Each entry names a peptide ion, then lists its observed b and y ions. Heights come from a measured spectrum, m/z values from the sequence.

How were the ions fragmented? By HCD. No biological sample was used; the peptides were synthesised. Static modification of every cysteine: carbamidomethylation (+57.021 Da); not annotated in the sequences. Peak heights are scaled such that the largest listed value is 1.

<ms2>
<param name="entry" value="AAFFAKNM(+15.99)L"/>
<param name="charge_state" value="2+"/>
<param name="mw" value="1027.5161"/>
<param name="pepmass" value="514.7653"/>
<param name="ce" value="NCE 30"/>
<mz_array>132.102 143.081 279.137 290.150 370.194 393.180 437.218 443.728 521.275 592.312 739.381 750.393 886.449</mz_array>
<intensity_array>0.16 0.32 0.05 0.41 0.05 0.19 0.05 0.08 0.30 1.00 0.76 0.07 0.26</intensity_array>
<ann>"y1" "b2" "y2" "b3" "y6++" "y3" "b4" "y7++" "y4" "y5" "y6" "b7" "y7"</ann>
</ms2>

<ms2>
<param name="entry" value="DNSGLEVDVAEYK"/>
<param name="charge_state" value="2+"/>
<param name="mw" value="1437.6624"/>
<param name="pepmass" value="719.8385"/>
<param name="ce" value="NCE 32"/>
<mz_array>147.113 230.077 310.176 317.109 374.131 439.219 487.215 510.256 609.324 616.257 715.326 724.351 823.420 952.462 1065.546 1122.568 1209.600 1292.564</mz_array>
<intensity_array>0.20 0.60 0.49 0.12 0.16 0.19 0.07 0.44 0.33 0.05 0.02 0.54 0.68 1.00 0.23 0.37 0.32 0.01</intensity_array>
<ann>"y1" "b2" "y2" "b3" "b4" "y3" "b5" "y4" "y5" "b6" "b7" "y6" "y7" "y8" "y9" "y10" "y11" "b12"</ann>
</ms2>

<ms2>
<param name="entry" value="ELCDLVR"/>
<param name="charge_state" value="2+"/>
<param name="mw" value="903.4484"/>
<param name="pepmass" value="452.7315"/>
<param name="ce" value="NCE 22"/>
<mz_array>175.119 243.134 274.187 331.668 387.271 388.210 403.165 502.298 662.329 775.413</mz_array>
<intensity_array>0.39 0.12 0.40 0.83 0.30 0.09 0.02 0.90 1.00 0.02</intensity_array>
<ann>"y1" "b2" "y2" "y5++" "y3" "y6++" "b3" "y4" "y5" "y6"</ann>
</ms2>

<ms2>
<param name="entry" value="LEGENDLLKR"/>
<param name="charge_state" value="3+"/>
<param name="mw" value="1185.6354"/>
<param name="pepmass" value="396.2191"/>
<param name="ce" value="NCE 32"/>
<mz_array>175.119 208.653 243.134 265.195 300.155 303.214 322.708 379.730 416.298 429.198 444.251 472.762 529.382 537.283 644.409 658.268 758.452 887.495 944.516</mz_array>
<intensity_array>1.00 0.01 0.24 0.10 0.02 0.61 0.11 0.39 0.98 0.01 0.10 0.59 0.93 0.08 0.68 0.03 0.89 0.08 0.08</intensity_array>
<ann>"y1" "y3++" "b2" "y4++" "b3" "y2" "y5++" "y6++" "y3" "b4" "y7++" "y8++" "y4" "y9++" "y5" "b6" "y6" "y7" "y8"</ann>
</ms2>

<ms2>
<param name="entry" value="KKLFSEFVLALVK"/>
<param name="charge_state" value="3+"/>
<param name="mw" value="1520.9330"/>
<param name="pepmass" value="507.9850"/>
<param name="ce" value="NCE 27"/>
<mz_array>129.102 147.113 246.181 257.197 272.197 302.694 321.731 359.265 367.216 370.281 395.265 430.302 440.750 490.284 517.350 543.386 546.826 582.345 604.382 638.887 642.455 688.421 697.426 733.424 789.523 880.493 918.566 979.561 1005.598 1163.682</mz_array>
<intensity_array>0.08 0.11 0.10 0.02 0.09 0.01 0.09 0.11 0.15 0.02 0.16 0.40 0.22 0.24 0.07 1.00 0.08 0.07 0.04 0.06 0.53 0.03 0.05 0.18 0.32 0.17 0.03 0.08 0.01 0.01</intensity_array>
<ann>"b2++" "y1" "y2" "b2" "y5++" "b5++" "y6++" "y3" "b6++" "b3" "y7++" "y4" "b7++" "b8++" "b4" "y5" "b9++" "b10++" "b5" "b11++" "y6" "b12++" "y12++" "b6" "y7" "b7" "y8" "b8" "y9" "b10"</ann>
</ms2>

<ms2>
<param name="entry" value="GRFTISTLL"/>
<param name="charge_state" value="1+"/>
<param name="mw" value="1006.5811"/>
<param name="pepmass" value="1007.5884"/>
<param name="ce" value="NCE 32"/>
<mz_array>214.130 361.198 462.246 575.330 662.362 763.410 876.494</mz_array>
<intensity_array>0.62 0.29 0.33 0.33 0.24 0.52 1.00</intensity_array>
<ann>"b2" "b3" "b4" "b5" "b6" "b7" "b8"</ann>
</ms2>

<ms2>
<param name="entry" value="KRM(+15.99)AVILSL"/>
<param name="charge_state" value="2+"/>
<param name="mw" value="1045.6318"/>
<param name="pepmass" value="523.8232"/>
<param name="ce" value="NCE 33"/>
<mz_array>132.102 219.134 285.203 301.676 332.218 358.218 414.760 432.239 458.276 503.276 602.344 715.428 828.512 915.544</mz_array>
<intensity_array>0.27 1.00 0.02 0.21 0.09 0.60 0.25 0.01 0.16 0.05 0.36 0.81 0.39 0.06</intensity_array>
<ann>"y1" "y2" "b2" "b5++" "y3" "b6++" "b7++" "b3" "b8++" "b4" "b5" "b6" "b7" "b8"</ann>
</ms2>

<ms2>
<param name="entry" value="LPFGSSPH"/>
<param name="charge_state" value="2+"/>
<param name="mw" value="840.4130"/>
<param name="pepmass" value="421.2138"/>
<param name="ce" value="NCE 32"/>
<mz_array>156.077 211.144 253.130 316.145 340.162 364.672 415.234 427.194 484.215 631.283 728.336</mz_array>
<intensity_array>0.45 0.14 1.00 0.02 0.11 0.78 0.01 0.09 0.87 0.95 0.15</intensity_array>
<ann>"y1" "b2" "y2" "y6++" "y3" "y7++" "b4" "y4" "y5" "y6" "y7"</ann>
</ms2>

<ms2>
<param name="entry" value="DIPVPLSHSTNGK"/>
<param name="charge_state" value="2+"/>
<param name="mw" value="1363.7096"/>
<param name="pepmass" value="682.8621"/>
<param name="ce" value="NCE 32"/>
<mz_array>147.113 204.134 229.118 326.171 365.678 419.225 422.220 425.239 470.746 506.257 520.280 568.807 625.349 643.316 730.348 843.432 940.485 1039.553 1136.606</mz_array>
<intensity_array>0.02 0.02 0.10 0.20 0.02 0.02 0.02 0.02 1.00 0.05 0.04 0.26 0.02 0.06 0.13 0.04 0.83 0.05 0.15</intensity_array>
<ann>"y1" "y2" "b2" "b3" "y7++" "y4" "y8++" "b4" "y9++" "y5" "y10++" "y11++" "y12++" "y6" "y7" "y8" "y9" "y10" "y11"</ann>
</ms2>

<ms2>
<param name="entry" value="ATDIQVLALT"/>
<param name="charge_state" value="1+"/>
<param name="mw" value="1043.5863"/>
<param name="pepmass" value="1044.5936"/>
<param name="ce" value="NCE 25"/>
<mz_array>288.119 401.203 417.271 516.339 529.262 628.330 644.398 741.414 812.451 925.535</mz_array>
<intensity_array>0.06 0.13 0.01 0.03 0.21 0.63 0.04 0.55 1.00 0.38</intensity_array>
<ann>"b3" "b4" "y4" "y5" "b5" "b6" "y6" "b7" "b8" "b9"</ann>
</ms2>

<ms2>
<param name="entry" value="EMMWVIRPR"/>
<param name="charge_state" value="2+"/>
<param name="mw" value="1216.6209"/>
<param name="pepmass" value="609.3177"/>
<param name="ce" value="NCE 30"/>
<mz_array>175.119 261.090 272.172 392.131 413.756 428.273 479.276 541.357 544.796 578.210 640.425 677.279 826.505 946.464 957.545 1043.516</mz_array>
<intensity_array>0.21 0.69 0.41 0.36 0.35 0.14 0.41 0.34 1.00 0.15 0.39 0.05 0.38 0.22 0.24 0.11</intensity_array>
<ann>"y1" "b2" "y2" "b3" "y6++" "y3" "y7++" "y4" "y8++" "b4" "y5" "b5" "y6" "b7" "y7" "b8"</ann>
</ms2>

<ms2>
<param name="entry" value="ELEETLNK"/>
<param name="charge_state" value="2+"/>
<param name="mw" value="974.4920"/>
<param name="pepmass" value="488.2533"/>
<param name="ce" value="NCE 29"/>
<mz_array>147.113 238.147 243.134 261.156 367.190 372.177 374.240 423.732 475.287 604.330 715.351 733.373 846.457</mz_array>
<intensity_array>0.21 0.02 0.19 0.83 0.01 0.03 0.37 0.04 0.84 0.76 0.36 1.00 0.06</intensity_array>
<ann>"y1" "y4++" "b2" "y2" "y6++" "b3" "y3" "y7++" "y4" "y5" "b6" "y6" "y7"</ann>
</ms2>